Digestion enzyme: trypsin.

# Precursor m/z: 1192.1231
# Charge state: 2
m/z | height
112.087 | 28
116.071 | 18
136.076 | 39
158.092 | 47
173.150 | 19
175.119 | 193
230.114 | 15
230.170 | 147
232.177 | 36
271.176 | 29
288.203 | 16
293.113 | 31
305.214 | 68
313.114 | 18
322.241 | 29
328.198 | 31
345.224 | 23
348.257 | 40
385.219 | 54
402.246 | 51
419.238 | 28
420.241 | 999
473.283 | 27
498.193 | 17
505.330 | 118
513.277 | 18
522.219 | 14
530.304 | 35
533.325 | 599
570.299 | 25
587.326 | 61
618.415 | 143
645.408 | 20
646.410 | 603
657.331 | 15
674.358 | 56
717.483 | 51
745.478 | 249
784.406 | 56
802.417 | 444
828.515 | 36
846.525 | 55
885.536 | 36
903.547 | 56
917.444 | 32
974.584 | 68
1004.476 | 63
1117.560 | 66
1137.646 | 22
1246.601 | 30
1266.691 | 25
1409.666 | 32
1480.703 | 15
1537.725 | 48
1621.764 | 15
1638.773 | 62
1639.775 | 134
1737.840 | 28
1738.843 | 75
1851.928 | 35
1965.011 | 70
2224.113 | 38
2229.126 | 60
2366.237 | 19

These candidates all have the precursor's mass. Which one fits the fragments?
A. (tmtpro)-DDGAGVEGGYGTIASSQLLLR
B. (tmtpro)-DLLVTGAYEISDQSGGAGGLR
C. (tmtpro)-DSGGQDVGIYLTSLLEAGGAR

B, that is, (tmtpro)-DLLVTGAYEISDQSGGAGGLR. b and y ions that find a matching peak: 3 for A, 27 for B and 2 for C.

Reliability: firm, 99%
Peak identities: 175.119 y1 +R, 288.203 y2 +L, 345.224 y3 +G, 402.246 y4 +G, 473.283 y5 +A, 530.304 y6 +G, 587.326 y7 +G, 674.358 y8 +S, 802.417 y9 +Q, 917.444 y10 +D, 1004.476 y11 +S, 1117.560 y12 +I, 1246.601 y13 +E, 1409.666 y14 +Y, 1480.703 y15 +A, 1537.725 y16 +G, 1638.773 y17 +T, 1737.840 y18 +V, 420.241 b1 +(tmtpro)-D, 533.325 b2 +L, 646.410 b3 +L, 745.478 b4 +V, 846.525 b5 +T, 903.547 b6 +G, 974.584 b7 +A, 1137.646 b8 +Y, 1266.691 b9 +E, 158.092 y1-NH3, 271.176 y2-NH3, 328.198 y3-NH3, 385.219 y4-NH3, 513.277 y6-NH3, 570.299 y7-NH3, 657.331 y8-NH3, 784.406 y9-H2O, 828.515 b5-H2O, 885.536 b6-H2O, 505.330 a2, 618.415 a3, 717.483 a4, 230.114 internal TGA, 293.113 internal YE, 112.087 immonium R-NH3, 136.076 immonium Y, 305.214 cleaved tag